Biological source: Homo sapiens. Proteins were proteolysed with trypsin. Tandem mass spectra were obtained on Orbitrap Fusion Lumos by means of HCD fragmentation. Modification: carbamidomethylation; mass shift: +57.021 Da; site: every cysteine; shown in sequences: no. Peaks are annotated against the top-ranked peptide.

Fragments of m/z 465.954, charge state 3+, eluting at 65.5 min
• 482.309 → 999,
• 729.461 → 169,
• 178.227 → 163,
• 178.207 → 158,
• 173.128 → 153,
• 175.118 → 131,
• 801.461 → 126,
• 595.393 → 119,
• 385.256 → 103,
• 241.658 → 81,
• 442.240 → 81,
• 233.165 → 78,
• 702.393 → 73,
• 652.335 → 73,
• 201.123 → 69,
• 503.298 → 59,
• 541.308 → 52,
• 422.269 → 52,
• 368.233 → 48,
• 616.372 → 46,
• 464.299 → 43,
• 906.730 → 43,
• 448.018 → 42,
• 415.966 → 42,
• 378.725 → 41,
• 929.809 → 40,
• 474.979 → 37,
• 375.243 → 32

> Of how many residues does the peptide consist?
A total of 11 residues.

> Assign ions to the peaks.
- y1, 175.118
- y3, 385.256
- y4, 482.309
- y4^2, 241.658
- y5, 595.393
- b3, 503.298
- b5, 702.393
- b6, 801.461
- y3-NH3, 368.233
- y4-H2O, 464.299
- a2, 233.165
- int K[GG]AQ, 442.240
- int K[GG]AQV, 541.308

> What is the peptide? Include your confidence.
FLK[GG]AQVLPPLR
Confidence: near certain

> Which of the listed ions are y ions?
y1, y3, y4 and y5.